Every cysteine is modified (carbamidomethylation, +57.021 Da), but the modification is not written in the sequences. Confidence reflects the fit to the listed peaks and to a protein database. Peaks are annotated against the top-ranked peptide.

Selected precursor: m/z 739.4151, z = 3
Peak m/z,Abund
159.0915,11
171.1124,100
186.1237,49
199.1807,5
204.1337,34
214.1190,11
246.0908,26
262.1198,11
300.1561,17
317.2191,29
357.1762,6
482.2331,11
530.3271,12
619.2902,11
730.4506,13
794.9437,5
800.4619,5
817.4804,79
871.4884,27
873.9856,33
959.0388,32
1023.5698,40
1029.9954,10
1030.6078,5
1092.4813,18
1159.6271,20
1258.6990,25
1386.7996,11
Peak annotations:
171.1124  b2
817.4804  y8
186.1237  y2-H2O
1023.5698  y19²⁺
204.1337  y2
873.9856  y16²⁺
959.0388  y18²⁺
317.2191  y3
1258.6990  y12
1159.6271  y11
300.1561  b3
730.4506  y7
530.3271  y5
214.1190  NV internal
262.1198  FN internal
1386.7996  y13
357.1762  b4
800.4619  y15²⁺
1030.6078  y10
Proposed peptide: AVEGLFNVKVENVSTVNVLGK 0.99
PTMs: none | Theoretical neutral mass: 2215.2212 Da | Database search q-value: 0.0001 | Species: Pseudomonas putida | Measured neutral mass: 2215.223 Da

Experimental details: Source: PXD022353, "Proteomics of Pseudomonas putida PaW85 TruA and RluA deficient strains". Sample origin: Pseudomonas putida KT2440. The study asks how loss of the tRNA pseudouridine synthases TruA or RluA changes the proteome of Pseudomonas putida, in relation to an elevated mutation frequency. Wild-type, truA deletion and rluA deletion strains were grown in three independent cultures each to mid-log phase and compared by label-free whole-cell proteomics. Proteolysis was carried out with trypsin. Acquisition was done on LTQ Orbitrap XL.